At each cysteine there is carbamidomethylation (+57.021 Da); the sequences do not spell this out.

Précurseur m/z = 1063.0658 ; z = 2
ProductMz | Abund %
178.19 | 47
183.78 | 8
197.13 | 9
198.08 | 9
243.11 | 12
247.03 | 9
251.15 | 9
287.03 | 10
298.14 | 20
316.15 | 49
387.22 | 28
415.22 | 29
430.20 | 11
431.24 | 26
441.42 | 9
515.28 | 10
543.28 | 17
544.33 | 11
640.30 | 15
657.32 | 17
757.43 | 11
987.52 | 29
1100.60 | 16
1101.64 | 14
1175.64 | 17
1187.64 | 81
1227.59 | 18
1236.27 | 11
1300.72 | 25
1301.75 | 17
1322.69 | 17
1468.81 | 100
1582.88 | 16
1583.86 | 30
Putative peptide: LSDVQNPAISITENVLHFK, 99%
Mods: none; Molecular formula: C95H153N25O30; Bond coverage: 11 of 18; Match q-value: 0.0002; Source protein: Very-long-chain (3R)-3-hydroxyacyl-CoA dehydratase 3 (HACD3, Q9P035); Species: Homo sapiens; Precursor neutral mass: 2124.117 Da; Cleavage: one end was not made by the enzyme
Matched peaks: 431.24 -> y3, 544.33 -> y4, 757.43 -> y6, 987.52 -> y8, 1100.60 -> y9, 1187.64 -> y10, 1300.72 -> y11, 1468.81 -> y13, 316.15 -> b3, 415.22 -> b4, 543.28 -> b5, 657.32 -> b6, 298.14 -> b3-H2O, 640.30 -> b6-NH3, 387.22 -> a4, 515.28 -> a5, 243.11 -> QN internal, 251.15 -> LH internal, 430.20 -> SDVQ internal

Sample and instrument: The sample originates from Homo sapiens. For digestion, trypsin was used. Source instrument: Orbitrap Fusion Lumos.